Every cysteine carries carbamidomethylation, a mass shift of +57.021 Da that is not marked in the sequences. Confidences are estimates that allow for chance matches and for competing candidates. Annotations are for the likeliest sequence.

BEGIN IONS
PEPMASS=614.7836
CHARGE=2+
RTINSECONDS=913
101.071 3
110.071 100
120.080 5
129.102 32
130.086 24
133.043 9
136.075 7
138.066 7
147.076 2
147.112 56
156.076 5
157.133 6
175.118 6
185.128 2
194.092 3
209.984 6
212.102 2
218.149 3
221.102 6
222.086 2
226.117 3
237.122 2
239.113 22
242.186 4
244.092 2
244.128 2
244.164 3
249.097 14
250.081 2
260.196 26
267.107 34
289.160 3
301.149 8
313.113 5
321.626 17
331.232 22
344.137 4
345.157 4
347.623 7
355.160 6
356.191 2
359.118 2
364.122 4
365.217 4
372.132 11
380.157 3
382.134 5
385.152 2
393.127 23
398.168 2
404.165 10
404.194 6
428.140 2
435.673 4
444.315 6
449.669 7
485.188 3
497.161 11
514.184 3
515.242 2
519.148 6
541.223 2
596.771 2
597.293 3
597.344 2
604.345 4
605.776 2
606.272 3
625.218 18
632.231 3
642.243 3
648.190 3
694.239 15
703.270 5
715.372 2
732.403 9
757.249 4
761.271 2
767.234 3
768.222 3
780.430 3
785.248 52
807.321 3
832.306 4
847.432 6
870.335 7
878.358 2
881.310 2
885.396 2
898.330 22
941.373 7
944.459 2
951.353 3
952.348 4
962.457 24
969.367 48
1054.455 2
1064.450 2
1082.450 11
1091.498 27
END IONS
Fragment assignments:
H immonium 110.071
y1 147.112
b6 785.248
b8 969.367
b2 267.107
y1-H2O 129.102
y9 1091.498
y2 260.196
y1-NH3 130.086
y8 962.457
b6^2+ 393.127
y3 331.232
a2 239.113
b7 898.330
b5 625.218
b2-H2O 249.097
b4 497.161
b9 1082.450
C(cam) immonium 133.043
y6 732.403
a7 870.335
b7^2+ 449.669
a8 941.373
int. IA-CO 157.133
y4 444.315
int. DDQC 519.148
y7 847.432
b3 382.134
b5^2+ 313.113
y2-H2O 242.186
b8-NH3 952.348
a6 757.249
y5 604.345
b3-H2O 364.122
int. CIA 345.157
b6-NH3 768.222
b8-H2O 951.353
Q immonium 101.071
b8^2+ 485.188
precursor-NH3^2+ 606.272
b6-H2O 767.234
int. IA 185.128
y6-NH3 715.372
a9 1054.455
b9-H2O 1064.450
precursor-H2O^2+ 605.776
int. DDQ 359.118
b7-NH3 881.310
int. DQ 244.092
Proposed sequence: HEDDQCIAIK (confident, 99%)
Molecular formula: C50H81N15O19S; Monoisotopic mass: 1227.5554 Da; Error: -2.2 ppm; Share of listed intensity explained: 76%; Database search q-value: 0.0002; Peptide ends: one end was not made by the enzyme; Residues whose order the peaks leave open: none

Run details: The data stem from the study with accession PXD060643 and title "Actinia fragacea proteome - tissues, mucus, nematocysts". Sample: Actinia fragacea. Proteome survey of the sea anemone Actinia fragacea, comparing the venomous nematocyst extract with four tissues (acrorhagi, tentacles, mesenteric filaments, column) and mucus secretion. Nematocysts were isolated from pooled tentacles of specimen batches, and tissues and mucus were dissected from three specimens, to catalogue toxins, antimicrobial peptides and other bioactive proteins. Experimental condition: extract: SDT buffer protein extract, trypsin digest. The proteins were cleaved with trypsin. Spectra were acquired on Q Exactive HF.